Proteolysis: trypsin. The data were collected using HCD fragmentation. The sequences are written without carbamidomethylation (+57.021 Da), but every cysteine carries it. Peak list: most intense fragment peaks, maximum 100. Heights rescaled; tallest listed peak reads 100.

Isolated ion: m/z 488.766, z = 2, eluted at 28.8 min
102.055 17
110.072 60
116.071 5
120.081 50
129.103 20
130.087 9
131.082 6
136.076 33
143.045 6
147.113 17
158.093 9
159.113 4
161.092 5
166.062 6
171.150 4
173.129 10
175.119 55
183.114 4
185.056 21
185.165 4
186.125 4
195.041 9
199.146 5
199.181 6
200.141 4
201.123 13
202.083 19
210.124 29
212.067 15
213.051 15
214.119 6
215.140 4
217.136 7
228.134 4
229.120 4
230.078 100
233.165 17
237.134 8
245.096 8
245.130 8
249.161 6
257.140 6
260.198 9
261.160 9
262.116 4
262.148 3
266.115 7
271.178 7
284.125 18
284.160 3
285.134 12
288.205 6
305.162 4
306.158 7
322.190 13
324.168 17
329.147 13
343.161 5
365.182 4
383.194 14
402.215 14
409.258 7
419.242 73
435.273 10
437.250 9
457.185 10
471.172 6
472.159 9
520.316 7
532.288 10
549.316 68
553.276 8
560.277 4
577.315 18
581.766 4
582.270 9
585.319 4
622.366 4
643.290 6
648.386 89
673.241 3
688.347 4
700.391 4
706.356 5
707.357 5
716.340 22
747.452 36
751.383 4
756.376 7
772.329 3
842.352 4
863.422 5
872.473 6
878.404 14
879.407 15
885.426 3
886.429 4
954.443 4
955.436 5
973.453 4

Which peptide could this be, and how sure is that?
DNVVNFIR
Confidence: almost certain, 99%

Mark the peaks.
imm F = 120.081; y1-17 = 158.093; y1 = 175.119; a2 = 202.083; b2-18 = 212.067; b2-17 = 213.051; b2 = 230.078; y2-17 = 271.178; y2 = 288.205; b3 = 329.147; y3 = 435.273; y4-17 = 532.288; y4 = 549.316; y5 = 648.386; y6 = 747.452